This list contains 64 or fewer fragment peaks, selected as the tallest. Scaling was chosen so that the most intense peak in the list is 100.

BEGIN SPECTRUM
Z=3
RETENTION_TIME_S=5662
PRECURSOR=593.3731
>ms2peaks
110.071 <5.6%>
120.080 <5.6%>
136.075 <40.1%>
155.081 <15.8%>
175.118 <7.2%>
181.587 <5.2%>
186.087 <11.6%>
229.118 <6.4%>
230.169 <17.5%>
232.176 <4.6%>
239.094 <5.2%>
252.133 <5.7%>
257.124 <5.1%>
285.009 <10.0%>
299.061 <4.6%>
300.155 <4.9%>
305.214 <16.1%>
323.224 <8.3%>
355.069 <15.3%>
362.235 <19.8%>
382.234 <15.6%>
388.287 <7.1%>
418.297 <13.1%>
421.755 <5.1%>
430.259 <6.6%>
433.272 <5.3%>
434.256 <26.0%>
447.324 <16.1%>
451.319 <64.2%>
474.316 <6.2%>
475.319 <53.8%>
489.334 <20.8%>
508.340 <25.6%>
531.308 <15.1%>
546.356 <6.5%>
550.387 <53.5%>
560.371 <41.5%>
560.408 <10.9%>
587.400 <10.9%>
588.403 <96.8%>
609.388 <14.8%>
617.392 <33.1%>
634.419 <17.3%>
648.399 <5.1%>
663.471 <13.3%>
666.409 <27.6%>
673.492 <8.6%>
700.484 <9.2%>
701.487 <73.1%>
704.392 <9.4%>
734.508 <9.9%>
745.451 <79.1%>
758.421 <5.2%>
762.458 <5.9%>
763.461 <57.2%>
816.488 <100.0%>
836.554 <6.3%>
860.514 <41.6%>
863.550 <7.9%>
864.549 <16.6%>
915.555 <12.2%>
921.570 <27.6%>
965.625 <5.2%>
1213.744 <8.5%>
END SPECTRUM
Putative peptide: (tmtpro)-IAAGQAVEAIVK(tmtpro) [high]
Molecular formula: C68[13C]14H142N16[15N]4O22; Calculated mass: 1777.0959 Da; Precursor error: +0.9 ppm; Matched intensity: 36%; Cleavages seen: 11 of 11; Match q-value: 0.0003; Observed mass: 1777.097 Da; Stretches of unproven order: none
Assigned peaks: int(AGQ) at 257.124; int(AVE) at 300.155; whole tag at 305.214; b1 at 418.297; y1 at 451.319; b2 at 489.334; y2 at 550.387; b3 at 560.371; b4 at 617.392; y3 at 663.471; y4 at 734.508; b5 at 745.451; b6 at 816.488; y5 at 863.550; b7 at 915.555

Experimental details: Taxonomy: Mus musculus. The proteins had been digested by trypsin. The mass spectrometer was Orbitrap Fusion Lumos.